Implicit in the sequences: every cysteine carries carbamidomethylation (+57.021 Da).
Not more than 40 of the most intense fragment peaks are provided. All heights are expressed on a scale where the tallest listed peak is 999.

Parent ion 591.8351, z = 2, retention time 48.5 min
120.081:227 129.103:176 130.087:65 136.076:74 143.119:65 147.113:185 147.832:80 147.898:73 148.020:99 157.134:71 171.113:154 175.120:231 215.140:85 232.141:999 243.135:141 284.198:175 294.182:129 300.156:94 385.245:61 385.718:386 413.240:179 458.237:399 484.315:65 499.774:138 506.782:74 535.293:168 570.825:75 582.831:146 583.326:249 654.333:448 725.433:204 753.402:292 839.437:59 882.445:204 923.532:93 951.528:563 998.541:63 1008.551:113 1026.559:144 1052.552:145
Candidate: LGLEVGRPEGR, probability 0.99
PTMs: none
Chemical formula: C50H87N17O16
Theoretical neutral mass: 1181.6517 Da
Intensity explained: 77%
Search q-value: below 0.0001
Protein match: Chondroitin sulfate proteoglycan 4 (CSPG4, Q6UVK1)
Protein's organism: Homo sapiens
Observed mass: 1181.656 Da
Order taken from the database: V5-R7, P8-E9
Peak assignments: 143.12 [a2]; 171.11 [b2]; 175.12 [y1]; 215.14 [int LE-CO]; 232.14 [y2]; 243.14 [int LE]; 284.20 [b3]; 300.16 [int GLE]; 385.25 [a4]; 385.72 [y7(2+)]; 413.24 [b4]; 458.24 [y4]; 506.78 [y9(2+)]; 535.29 [y10(2+)]; 582.83 [precursor-H2O(2+)]; 583.33 [precursor-NH3(2+)]; 654.33 [y6-NH3]; 725.43 [b7]; 753.40 [y7-NH3]; 882.45 [y8-NH3]; 923.53 [a9]; 951.53 [b9]; 1008.55 [b10]; 1052.55 [y10-NH3]

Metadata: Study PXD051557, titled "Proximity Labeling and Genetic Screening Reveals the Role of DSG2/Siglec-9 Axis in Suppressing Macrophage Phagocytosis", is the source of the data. The origin of the sample is Homo sapiens. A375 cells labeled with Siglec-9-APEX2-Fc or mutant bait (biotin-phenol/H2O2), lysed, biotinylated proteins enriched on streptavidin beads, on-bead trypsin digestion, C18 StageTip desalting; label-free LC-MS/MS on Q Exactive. Sample conditions: strain: A375 melanoma cell line; material: cells; extract: streptavidin enrichment of biotinylated proteins. Proteolytic enzyme: trypsin. These are HCD spectra acquired on Q Exactive.